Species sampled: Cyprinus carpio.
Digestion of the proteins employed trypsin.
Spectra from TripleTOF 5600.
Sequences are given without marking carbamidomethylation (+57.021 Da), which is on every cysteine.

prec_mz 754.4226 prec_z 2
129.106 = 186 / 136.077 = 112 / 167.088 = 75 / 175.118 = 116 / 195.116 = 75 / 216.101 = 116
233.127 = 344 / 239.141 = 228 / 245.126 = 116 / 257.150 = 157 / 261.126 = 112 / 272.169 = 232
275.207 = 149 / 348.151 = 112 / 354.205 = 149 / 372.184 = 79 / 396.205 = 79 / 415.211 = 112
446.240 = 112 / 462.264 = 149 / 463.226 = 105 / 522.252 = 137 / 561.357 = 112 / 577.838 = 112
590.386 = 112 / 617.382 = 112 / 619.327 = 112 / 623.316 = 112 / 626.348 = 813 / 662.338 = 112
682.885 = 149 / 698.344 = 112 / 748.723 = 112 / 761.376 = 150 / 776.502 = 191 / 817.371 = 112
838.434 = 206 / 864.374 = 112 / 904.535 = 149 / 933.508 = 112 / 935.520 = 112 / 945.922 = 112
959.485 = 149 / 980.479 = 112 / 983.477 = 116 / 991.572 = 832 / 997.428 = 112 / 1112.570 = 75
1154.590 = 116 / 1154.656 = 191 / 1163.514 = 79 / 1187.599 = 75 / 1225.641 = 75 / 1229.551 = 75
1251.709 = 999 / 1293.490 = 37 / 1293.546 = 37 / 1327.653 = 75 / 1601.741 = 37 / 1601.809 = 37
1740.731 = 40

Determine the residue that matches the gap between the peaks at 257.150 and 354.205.
The spacing comes out at 97.055. That corresponds to proline (P), residue mass 97.053.

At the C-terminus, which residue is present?
The residue is lysine (K).

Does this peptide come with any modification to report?
Yes, this peptide has acetylation on the N-terminus.

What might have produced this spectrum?
1. [Acetyl]-TLPYSQSVTTLKK [firm]

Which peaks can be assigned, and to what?
y11 1251.709
y9 991.572
y11 2+ 626.348
b2-H2O 239.141
y7 776.502
y10 1154.656
b2 257.150
y12 2+ 682.885
y2 275.207
b3 354.205
y8 904.535
y5 590.386
imm Y 136.077

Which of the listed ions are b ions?
b2 and b3.

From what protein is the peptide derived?
POF1B actin binding protein (A0A8C1RGM9), residues 2 to 14; number of other genes with the same peptide: 4.

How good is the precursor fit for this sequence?
Referenced to the computed m/z of 754.4220, the error is +0.9 ppm.